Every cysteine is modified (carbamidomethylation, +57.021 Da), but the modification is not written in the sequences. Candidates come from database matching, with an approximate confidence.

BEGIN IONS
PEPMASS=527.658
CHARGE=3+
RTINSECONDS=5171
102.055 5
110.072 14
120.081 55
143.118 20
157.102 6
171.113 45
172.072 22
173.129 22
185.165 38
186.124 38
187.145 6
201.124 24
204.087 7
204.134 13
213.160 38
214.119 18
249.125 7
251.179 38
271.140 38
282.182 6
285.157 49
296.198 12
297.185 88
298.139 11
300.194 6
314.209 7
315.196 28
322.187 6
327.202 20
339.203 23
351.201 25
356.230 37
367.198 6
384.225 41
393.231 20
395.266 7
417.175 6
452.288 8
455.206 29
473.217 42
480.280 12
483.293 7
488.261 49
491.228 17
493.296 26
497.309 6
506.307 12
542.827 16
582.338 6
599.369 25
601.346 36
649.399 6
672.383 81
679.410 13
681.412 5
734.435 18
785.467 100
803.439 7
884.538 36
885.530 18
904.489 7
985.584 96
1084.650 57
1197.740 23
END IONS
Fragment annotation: immonium H at 110.072 | immonium F at 120.081 | a2 at 143.118 | b2 at 171.113 | GN internal at 172.072 | VT-CO internal at 173.129 | VL-CO internal at 185.165 | y2-H2O at 186.124 | VT internal at 201.124 | y2 at 204.134 | VL internal at 213.160 | NV internal at 214.119 | GNV internal at 271.140 | VTV-H2O internal at 282.182 | b3 at 285.157 | LVT-H2O internal at 296.198 | VTV internal at 300.194 | LVT internal at 314.209 | AIH internal at 322.187 | NVL internal at 327.202 | y3 at 351.201 | a4 at 356.230 | b4-NH3 at 367.198 | b4 at 384.225 | y7²⁺ at 393.231 | b5-NH3 at 480.280 | y4 at 488.261 | y9²⁺ at 493.296 | b5 at 497.309 | y10²⁺ at 542.827 | y11²⁺ at 599.369 | y5 at 601.346 | y6 at 672.383 | b7-H2O at 679.410 | y14²⁺ at 734.435 | y7 at 785.467 | y8 at 884.538 | y9 at 985.584 | y10 at 1084.650 | y11 at 1197.740
Potential peptides: {"LGNVLVTVLAIHFGK": "99%"}
Modified residues: none | Precursor neutral mass: 1579.952 Da

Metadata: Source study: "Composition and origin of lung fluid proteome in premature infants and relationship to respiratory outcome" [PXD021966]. Organism of origin: Homo sapiens. Recorded for this sample: material: tracheal aspirate; clinical group: intubated premature infant with lung injury. Proteolysis: trypsin. Note that the data were acquired on Q Exactive with HCD fragmentation.